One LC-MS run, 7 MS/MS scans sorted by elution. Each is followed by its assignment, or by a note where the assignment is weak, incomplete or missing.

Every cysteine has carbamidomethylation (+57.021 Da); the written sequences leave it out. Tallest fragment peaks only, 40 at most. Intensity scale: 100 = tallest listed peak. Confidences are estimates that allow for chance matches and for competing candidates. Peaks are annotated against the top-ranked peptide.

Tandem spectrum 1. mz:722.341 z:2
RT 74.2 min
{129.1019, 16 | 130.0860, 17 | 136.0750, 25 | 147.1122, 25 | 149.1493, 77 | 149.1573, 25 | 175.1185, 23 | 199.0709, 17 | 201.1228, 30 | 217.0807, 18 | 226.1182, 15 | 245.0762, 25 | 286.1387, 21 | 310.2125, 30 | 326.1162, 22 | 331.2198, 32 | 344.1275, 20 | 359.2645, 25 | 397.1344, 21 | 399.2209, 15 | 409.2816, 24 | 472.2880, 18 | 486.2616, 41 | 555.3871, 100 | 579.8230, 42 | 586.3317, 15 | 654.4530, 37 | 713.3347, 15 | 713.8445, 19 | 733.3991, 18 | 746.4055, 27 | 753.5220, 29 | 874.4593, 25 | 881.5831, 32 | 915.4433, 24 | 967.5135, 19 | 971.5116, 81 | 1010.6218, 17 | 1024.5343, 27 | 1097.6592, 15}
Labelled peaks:
y_1 175.1185
y_4 472.2880
y_5 586.3317
y_6 733.3991
y_8 967.5135
y_9 1024.5343
precursor-H2O^2+ 713.3347
Possible identities:
#1 CTSAGPHFNPLSR - high, 90%
Mods: only the fixed ones
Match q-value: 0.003

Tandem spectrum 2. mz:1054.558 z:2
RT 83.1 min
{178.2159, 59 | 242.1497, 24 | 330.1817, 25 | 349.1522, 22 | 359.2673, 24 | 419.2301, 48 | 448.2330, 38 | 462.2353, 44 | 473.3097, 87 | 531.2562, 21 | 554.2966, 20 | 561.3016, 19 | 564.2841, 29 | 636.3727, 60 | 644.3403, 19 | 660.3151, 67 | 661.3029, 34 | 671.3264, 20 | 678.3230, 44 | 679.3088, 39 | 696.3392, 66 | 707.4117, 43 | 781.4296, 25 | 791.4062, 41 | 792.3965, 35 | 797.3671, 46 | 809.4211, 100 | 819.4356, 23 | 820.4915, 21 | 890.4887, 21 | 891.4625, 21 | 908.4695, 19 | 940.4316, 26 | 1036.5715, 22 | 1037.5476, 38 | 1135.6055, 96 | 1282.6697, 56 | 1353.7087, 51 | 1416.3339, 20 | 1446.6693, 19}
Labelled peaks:
y_3 448.2330
y_5 660.3151
y_6 797.3671
y_9 1135.6055
y_10 1282.6697
y_11 1353.7087
y_14^2+ 819.4356
b_3 242.1497
Possible identities:
#1 VAAIDNGLAFPLKHPDSWR with an M+1 precursor - high, 90%
Mods: none
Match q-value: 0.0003

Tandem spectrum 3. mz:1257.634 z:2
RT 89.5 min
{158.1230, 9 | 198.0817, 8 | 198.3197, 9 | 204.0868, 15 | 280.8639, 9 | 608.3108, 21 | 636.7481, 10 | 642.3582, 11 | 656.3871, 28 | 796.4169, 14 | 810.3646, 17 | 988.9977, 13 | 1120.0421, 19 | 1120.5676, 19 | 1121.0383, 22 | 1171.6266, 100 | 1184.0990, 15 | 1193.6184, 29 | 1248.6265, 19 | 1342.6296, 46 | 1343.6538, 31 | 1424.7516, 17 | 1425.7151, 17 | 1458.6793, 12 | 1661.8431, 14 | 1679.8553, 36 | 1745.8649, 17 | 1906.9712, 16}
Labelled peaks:
y_5 608.3108
y_7 810.3646
y_12 1342.6296
b_6 642.3582
b_11 1171.6266
b_19^2+ 988.9977
b_21^2+ 1120.0421
b_22^2+ 1184.0990
precursor-NH3^2+ 1248.6265
Possible identities:
#1 GRESVLIISTDPAHNISDAFDQK with an M+1 precursor - high, 90%
Mods: none
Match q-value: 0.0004

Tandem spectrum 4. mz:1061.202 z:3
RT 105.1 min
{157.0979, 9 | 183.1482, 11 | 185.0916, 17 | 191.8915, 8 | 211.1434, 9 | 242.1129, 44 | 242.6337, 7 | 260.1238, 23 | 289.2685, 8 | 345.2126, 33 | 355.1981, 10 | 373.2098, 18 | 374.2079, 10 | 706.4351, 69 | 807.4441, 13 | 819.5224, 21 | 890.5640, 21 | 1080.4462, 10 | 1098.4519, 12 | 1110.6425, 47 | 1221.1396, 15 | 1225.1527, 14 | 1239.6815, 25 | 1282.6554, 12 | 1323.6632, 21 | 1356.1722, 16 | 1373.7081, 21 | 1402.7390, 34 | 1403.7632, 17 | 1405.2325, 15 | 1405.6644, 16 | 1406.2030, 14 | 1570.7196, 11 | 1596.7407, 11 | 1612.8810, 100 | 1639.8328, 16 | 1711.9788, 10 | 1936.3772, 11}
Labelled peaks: none made
Possible identities: unknown

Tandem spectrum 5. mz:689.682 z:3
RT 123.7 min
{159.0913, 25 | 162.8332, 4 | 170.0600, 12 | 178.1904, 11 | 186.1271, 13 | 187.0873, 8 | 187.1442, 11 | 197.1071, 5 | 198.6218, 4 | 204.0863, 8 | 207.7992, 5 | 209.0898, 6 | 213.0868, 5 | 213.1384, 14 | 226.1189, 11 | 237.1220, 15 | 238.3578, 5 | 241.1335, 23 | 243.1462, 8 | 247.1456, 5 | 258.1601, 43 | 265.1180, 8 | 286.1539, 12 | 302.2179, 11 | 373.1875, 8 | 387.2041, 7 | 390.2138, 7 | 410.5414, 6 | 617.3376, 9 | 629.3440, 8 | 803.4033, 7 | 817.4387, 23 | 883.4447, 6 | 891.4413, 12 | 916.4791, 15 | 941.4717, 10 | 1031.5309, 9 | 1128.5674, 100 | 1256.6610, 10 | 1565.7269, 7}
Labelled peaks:
y_2 302.2179
y_4 617.3376
y_6 803.4033
y_7 916.4791
y_9 1128.5674
y_10 1256.6610
y_14^2+ 891.4413
b_2 286.1539
b_3 387.2041
a_2 258.1601
int(PD) 213.0868
int(TY-CO) 237.1220
int(NK) 243.1462
int(TY) 265.1180
int(FNK) 390.2138
imm. W 159.0913
Possible identities:
#1 WVTYFNKPDIDAWELR[+14.0157] - moderate, 75%
#2 WVTYFNKPDIDAWE[+14.0157]LR - very low, 10%
These differ only in where the modification sits.

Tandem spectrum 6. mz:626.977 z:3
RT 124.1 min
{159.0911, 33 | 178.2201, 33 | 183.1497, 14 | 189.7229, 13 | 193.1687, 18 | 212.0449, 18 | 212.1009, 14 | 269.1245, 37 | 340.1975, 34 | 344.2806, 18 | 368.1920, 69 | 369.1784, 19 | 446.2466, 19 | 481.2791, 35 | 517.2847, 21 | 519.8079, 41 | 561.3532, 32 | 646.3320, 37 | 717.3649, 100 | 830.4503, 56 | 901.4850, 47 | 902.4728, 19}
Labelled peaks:
y_3 446.2466
y_4 517.2847
y_5 646.3320
y_6 717.3649
y_7 830.4503
y_8 901.4850
imm. W 159.0911
Possible identities:
#1 AVCMLSNTTAIAEAWAR[+14.0157] - low, 40%

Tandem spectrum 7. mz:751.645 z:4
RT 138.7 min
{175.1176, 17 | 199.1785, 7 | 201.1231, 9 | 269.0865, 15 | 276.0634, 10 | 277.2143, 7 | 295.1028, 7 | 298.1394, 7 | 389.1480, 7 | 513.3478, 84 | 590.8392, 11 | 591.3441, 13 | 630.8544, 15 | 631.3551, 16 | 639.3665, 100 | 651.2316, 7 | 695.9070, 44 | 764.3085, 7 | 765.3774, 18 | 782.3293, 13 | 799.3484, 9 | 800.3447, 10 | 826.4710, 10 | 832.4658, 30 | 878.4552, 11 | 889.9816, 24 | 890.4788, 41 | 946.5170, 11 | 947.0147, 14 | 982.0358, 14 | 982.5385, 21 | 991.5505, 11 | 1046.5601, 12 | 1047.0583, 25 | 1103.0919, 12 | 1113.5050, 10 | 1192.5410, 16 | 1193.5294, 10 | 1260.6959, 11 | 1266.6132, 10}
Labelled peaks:
y_1 175.1176
y_4 513.3478
y_7 826.4710
y_10^2+ 590.8392
y_11^2+ 639.3665
y_12^2+ 695.9070
y_14^2+ 832.4658
y_15^2+ 889.9816
y_16^2+ 946.5170
y_16^3+ 631.3551
y_17^2+ 982.0358
y_18^2+ 1046.5601
y_19^2+ 1103.0919
y_22^2+ 1260.6959
b_3 269.0865
b_9 799.3484
y_11-NH3^2+ 630.8544
b_9-NH3 782.3293
int(DC) 276.0634
int(LDC) 389.1480
y_10^2+ 13C 591.3441
y_15^2+ 13C 890.4788
y_16^2+ 13C 947.0147
y_17^2+ 13C 982.5385
y_18^2+ 13C 1047.0583
Possible identities:
#1 D[-18.0106]GNASGTTLLEALDCILPPTRPTDKPLR - low, 60%
#2 DGNASGTT[-18.0106]LLEALDCILPPTRPTDKPLR - very low, 10%
#3 DGNASGT[-18.0106]TLLEALDCILPPTRPTDKPLR - very low, 10%
These differ only in where the modification sits.

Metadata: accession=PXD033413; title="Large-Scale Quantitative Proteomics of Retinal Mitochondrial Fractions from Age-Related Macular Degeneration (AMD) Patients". Material from Homo sapiens was analysed. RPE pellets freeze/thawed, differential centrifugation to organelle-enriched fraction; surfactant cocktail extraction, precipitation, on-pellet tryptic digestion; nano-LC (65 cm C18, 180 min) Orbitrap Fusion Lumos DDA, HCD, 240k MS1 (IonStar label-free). Sample conditions: material: retinal pigment epithelium, organelle-enriched fraction; clinical group: early AMD (Minnesota Grading System stage 2). The digesting enzyme was trypsin. Analysis was carried out on Orbitrap Fusion Lumos.